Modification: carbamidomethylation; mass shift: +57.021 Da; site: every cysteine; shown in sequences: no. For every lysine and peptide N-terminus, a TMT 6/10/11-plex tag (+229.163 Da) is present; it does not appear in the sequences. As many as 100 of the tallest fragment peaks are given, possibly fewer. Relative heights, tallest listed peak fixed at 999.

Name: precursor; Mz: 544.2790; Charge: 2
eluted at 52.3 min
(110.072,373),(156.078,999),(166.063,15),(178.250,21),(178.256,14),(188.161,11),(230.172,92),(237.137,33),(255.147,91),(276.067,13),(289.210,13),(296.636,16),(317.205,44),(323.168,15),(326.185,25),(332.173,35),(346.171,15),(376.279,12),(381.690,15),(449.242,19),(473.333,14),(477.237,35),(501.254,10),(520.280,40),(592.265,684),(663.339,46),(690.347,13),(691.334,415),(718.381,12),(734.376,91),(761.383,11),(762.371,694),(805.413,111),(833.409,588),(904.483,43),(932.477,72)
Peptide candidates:
#1 SCDVAAVH (prob. 0.99)
Modifications: only the fixed ones
Monoisotopic mass: 1086.5331 Da
Mass error: +9.5 ppm
Matched intensity: 94%
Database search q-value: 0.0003
Organism: Desulfitobacterium hafniense
Measured neutral mass: 1086.543 Da
Order taken from the database: none
What each peak is: y1 +H 156.078; y2 +V 255.147; y3 +A 326.185; b1 +S 317.205; b2 +C 477.237; b3 +D 592.265; b4 +V 691.334; b5 +A 762.371; b6 +A 833.409; b7 +V 932.477; y2-H2O 237.137; a1 289.210; a2 449.242; a4 663.339; a5 734.376; a6 805.413; a7 904.483; internal CD 276.067; immonium H 110.072; tag ion 230.172

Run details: Biological source: Desulfitobacterium hafniense DCB-2. Sample conditions: strain: DCB-2; material: cells; extract: OFF-Gel peptide fraction; fraction: 04. The proteins underwent trypsin digestion. The instrument in this experiment was Orbitrap Fusion Lumos; ions were fragmented by HCD.